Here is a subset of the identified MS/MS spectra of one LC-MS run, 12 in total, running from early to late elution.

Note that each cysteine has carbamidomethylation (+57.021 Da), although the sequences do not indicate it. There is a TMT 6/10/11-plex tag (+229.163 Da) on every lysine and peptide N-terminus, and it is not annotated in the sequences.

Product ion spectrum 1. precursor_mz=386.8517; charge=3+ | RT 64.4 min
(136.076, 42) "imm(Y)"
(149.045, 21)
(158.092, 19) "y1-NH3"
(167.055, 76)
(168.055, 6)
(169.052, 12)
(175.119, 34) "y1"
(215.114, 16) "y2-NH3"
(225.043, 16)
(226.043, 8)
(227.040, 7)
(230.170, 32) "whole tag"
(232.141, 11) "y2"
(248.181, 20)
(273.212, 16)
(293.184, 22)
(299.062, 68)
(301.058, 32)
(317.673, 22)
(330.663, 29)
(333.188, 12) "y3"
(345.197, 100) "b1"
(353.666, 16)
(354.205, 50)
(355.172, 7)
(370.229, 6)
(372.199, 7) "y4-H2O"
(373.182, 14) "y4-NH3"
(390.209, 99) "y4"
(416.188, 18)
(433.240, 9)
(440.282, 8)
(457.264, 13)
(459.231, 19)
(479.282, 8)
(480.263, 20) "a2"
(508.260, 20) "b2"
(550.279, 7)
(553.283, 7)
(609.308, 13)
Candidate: DYM(+15.99)NGTGR
Conf.: firm, 99%
Chemical formula: C44[13C]4H76N13[15N]O17S | Theoretical neutral mass: 1157.5338 Da | Explained intensity: 45% | Source protein: Nicotinamide/nicotinic acid mononucleotide adenylyltransferase 1 (NMNAT1, Q9HAN9)

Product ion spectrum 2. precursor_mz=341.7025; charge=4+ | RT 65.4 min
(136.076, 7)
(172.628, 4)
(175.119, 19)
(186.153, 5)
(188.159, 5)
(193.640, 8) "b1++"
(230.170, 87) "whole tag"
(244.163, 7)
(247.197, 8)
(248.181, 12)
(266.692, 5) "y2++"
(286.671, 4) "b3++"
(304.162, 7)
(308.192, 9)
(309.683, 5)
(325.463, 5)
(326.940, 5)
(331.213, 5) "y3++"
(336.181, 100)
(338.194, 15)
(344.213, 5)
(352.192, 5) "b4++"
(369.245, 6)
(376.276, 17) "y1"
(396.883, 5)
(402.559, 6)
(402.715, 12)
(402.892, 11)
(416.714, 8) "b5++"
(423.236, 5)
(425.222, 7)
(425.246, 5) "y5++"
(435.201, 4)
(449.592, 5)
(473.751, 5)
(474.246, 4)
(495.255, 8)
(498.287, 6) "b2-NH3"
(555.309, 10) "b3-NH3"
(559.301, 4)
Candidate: REGMERK
Conf.: firm, 99%
Chemical formula: C51[13C]8H104N16[15N]2O16S | Theoretical neutral mass: 1362.7807 Da | Explained intensity: 35% | Source protein: Malate dehydrogenase, cytoplasmic (MDH1, P40925)

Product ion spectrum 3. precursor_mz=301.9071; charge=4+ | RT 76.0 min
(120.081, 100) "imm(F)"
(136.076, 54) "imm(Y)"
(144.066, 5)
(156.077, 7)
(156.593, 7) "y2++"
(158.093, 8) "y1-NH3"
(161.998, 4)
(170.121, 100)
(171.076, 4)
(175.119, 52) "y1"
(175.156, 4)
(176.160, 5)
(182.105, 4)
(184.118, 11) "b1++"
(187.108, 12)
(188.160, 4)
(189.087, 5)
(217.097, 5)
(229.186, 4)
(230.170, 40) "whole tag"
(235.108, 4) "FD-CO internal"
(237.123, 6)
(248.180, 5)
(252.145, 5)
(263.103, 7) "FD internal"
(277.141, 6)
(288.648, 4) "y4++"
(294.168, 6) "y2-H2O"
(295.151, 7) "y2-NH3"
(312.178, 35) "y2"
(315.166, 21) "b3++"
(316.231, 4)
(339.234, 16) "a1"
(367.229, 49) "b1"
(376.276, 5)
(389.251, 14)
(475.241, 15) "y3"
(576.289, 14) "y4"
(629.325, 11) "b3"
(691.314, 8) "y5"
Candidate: HFDTYHR
Conf.: firm, 99%
Chemical formula: C52[13C]4H78N15[15N]O14 | Theoretical neutral mass: 1203.5988 Da | Explained intensity: 69% | Source protein: Plakophilin-2 (PKP2, Q99959)

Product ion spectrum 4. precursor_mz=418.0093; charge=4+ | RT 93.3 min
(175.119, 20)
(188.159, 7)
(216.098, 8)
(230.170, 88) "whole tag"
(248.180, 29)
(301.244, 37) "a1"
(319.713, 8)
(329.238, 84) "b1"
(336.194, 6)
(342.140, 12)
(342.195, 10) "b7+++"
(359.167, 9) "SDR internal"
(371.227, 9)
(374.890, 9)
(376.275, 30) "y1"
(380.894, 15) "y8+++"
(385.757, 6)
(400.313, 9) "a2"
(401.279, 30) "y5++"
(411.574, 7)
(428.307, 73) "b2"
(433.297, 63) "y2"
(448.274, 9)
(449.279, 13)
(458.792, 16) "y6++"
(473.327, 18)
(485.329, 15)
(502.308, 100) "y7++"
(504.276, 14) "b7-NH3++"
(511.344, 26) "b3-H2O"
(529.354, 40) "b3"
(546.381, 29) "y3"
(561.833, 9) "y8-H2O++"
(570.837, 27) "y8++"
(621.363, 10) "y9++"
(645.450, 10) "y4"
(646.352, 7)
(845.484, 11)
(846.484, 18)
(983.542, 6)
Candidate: VVTHSDRVIGK
Conf.: firm, 99%
Chemical formula: C68[13C]8H131N19[15N]2O20 | Theoretical neutral mass: 1668.0088 Da | Explained intensity: 77% | Source protein: Macrophage-stimulating protein receptor (MST1R, Q04912)

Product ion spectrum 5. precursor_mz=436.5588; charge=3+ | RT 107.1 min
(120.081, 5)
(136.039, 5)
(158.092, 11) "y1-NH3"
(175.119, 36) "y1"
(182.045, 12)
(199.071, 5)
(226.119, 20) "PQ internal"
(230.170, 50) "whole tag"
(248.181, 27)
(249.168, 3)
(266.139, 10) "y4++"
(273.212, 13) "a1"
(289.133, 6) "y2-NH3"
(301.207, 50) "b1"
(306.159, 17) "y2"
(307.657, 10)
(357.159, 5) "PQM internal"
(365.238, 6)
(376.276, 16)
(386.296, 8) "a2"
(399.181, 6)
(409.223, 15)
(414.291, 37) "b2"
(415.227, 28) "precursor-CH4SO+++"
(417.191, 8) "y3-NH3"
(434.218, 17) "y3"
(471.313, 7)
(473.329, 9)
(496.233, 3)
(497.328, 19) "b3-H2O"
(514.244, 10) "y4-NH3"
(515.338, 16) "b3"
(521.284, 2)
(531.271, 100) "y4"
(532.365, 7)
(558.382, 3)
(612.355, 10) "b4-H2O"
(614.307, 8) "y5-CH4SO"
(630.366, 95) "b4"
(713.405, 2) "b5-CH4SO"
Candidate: ALTDM(+15.99)PQMR
Conf.: firm, 99%
Chemical formula: C51[13C]4H95N14[15N]O17S2 | Theoretical neutral mass: 1306.6576 Da | Explained intensity: 80% | Source protein: Fibrinogen alpha chain (FGA, P02671)

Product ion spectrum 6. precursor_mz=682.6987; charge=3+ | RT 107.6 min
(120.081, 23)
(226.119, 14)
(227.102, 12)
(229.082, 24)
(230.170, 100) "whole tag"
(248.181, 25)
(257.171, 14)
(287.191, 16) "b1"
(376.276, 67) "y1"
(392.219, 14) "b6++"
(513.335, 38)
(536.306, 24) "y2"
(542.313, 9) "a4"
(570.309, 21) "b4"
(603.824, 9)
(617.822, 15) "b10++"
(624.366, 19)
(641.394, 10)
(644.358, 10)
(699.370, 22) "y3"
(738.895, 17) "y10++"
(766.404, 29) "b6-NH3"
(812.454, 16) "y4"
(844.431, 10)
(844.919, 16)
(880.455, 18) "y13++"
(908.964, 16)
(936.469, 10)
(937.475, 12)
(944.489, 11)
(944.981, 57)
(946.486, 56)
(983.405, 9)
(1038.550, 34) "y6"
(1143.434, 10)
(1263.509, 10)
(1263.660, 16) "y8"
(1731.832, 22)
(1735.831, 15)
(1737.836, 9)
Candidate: GPGEGRPQPELYCK
Conf.: firm, 99%
Chemical formula: C84[13C]8H146N22[15N]2O26S | Theoretical neutral mass: 2045.0770 Da | Explained intensity: 48% | Source protein: Laminin subunit alpha-3 (LAMA3, Q16787)

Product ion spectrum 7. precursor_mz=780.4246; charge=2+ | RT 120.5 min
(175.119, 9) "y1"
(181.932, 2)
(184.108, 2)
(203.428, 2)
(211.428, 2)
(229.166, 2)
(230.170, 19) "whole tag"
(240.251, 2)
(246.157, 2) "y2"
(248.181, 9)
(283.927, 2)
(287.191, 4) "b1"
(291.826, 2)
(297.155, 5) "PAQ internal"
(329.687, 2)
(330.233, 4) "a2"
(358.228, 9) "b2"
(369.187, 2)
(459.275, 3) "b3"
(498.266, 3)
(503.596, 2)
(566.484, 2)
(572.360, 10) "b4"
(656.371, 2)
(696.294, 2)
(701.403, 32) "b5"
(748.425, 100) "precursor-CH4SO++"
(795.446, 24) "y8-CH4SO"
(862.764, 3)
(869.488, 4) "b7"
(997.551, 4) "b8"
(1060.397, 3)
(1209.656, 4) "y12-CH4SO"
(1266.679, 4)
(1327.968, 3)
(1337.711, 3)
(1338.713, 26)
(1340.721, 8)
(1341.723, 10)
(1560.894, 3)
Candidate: GATLEPAQLGM(+15.99)AR
Conf.: firm, 99%
Chemical formula: C63[13C]4H115N18[15N]O21S | Theoretical neutral mass: 1558.8340 Da | Explained intensity: 69% | Source protein: Tapasin-related protein (TAPBPL, Q9BX59)

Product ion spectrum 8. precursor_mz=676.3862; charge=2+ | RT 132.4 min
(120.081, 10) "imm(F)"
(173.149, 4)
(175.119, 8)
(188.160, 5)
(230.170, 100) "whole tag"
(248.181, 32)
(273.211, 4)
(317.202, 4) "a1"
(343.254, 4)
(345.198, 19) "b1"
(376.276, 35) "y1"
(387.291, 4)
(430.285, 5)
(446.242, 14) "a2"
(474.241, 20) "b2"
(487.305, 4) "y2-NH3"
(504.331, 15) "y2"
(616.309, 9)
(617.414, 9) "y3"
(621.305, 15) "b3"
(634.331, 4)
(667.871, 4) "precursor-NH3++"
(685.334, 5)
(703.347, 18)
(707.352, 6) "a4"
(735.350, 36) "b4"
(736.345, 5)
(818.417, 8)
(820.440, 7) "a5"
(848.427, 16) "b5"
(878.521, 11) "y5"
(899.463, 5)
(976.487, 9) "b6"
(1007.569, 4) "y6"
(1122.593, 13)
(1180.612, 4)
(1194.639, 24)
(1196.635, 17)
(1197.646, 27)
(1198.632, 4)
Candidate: DEFNLQK
Conf.: firm, 99%
Chemical formula: C55[13C]8H100N12[15N]2O18 | Theoretical neutral mass: 1350.7549 Da | Explained intensity: 62% | Source protein: ER membrane protein complex subunit 1 (EMC1, Q8N766)

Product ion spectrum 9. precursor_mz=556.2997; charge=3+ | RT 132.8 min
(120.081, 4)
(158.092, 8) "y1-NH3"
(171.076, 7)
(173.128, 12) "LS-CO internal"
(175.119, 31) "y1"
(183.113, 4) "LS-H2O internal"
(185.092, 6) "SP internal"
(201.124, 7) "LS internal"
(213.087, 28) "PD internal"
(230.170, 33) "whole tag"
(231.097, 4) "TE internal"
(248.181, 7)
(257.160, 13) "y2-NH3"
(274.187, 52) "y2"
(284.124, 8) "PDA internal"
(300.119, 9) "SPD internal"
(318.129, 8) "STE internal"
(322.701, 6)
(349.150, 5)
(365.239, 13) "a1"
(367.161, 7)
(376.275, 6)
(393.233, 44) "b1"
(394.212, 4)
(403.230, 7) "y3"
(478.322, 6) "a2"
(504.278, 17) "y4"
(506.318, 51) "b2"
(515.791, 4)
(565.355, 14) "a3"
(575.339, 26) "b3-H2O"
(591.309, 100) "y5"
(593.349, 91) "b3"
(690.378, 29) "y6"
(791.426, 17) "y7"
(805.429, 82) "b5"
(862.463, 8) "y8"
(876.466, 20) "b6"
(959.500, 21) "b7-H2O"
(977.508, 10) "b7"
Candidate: YLSPDATVSTEVR
Conf.: firm, 99%
Chemical formula: C70[13C]4H120N17[15N]O25 | Theoretical neutral mass: 1665.8777 Da | Explained intensity: 94% | Source protein: Adipocyte enhancer-binding protein 1 (AEBP1, Q8IUX7)

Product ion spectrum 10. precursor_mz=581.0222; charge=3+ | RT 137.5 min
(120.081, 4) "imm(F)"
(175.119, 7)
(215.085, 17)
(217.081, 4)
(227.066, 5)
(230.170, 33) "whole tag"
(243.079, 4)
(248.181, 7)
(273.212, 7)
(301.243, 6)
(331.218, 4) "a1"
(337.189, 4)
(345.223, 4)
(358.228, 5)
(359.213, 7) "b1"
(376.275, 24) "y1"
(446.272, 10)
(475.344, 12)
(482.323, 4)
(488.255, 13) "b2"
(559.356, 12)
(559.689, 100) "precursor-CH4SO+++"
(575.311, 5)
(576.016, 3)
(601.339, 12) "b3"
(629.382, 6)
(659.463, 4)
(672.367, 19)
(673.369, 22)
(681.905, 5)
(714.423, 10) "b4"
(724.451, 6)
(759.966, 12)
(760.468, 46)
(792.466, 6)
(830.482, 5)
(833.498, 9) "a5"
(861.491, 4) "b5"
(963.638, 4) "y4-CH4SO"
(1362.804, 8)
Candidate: EELLFM(+15.99)KK
Conf.: firm, 99%
Chemical formula: C72[13C]12H140N13[15N]3O20S | Theoretical neutral mass: 1740.0464 Da | Explained intensity: 47% | Source protein: Keratin, type I cytoskeletal 18 (KRT18, P05783)

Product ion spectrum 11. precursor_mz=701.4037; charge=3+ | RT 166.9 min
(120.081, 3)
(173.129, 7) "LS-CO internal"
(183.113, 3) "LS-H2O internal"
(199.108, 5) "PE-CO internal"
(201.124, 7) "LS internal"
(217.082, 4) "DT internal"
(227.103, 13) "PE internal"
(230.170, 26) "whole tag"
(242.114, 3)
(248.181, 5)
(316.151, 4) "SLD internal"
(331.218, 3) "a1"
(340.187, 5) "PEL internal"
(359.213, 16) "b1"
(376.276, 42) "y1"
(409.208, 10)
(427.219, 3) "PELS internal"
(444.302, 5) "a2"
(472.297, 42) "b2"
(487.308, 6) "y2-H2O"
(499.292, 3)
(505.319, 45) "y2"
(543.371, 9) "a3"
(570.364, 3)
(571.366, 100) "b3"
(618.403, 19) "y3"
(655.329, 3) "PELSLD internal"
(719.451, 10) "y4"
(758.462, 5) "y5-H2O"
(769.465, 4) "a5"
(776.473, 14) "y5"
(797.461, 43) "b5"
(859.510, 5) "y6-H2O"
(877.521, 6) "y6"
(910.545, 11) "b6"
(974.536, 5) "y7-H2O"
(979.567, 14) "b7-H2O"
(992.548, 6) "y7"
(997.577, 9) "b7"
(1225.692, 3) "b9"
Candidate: ELVPELSLDTGTLEK
Conf.: firm, 99%
Chemical formula: C88[13C]8H162N18[15N]2O31 | Theoretical neutral mass: 2101.1924 Da | Explained intensity: 95% | Source protein: Copper-transporting ATPase 1 (ATP7A, Q04656)

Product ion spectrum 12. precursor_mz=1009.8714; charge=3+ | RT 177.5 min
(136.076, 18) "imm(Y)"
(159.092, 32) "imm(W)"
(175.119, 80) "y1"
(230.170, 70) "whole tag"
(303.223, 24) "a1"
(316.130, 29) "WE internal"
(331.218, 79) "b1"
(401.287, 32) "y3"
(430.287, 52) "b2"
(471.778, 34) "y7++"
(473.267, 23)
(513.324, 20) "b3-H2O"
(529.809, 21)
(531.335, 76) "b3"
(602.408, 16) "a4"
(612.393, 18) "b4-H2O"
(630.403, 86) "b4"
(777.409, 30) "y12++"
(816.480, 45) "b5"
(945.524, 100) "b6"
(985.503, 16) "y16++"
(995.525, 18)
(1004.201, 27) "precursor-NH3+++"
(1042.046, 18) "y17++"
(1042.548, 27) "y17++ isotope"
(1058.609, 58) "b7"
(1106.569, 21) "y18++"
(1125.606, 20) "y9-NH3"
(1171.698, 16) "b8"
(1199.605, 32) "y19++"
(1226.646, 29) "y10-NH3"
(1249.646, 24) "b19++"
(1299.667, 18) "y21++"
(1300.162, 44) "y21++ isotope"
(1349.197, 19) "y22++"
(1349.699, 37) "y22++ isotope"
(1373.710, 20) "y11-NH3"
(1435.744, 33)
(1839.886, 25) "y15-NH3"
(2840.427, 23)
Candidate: TVTVWELISSEYFTAEQRQELLR
Conf.: firm, 99%
Chemical formula: C134[13C]4H216N33[15N]O42 | Theoretical neutral mass: 3026.5916 Da | Explained intensity: 92% | Source protein: Plectin (PLEC, Q15149)

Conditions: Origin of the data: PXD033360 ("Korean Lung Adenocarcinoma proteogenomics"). In terms of species, the sample is from Homo sapiens. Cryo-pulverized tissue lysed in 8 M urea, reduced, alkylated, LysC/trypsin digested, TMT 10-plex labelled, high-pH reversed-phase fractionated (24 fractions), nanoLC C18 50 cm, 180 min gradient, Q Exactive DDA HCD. Sample details: material: lung tissue; clinical group: never-smoker lung adenocarcinoma without EGFR or ALK alteration; extract: tryptic peptides, high-pH reversed-phase fraction, global proteome; fraction: 11. Proteins were digested with trypsin. Mass spectrometer: Q Exactive. Fragmentation method: HCD.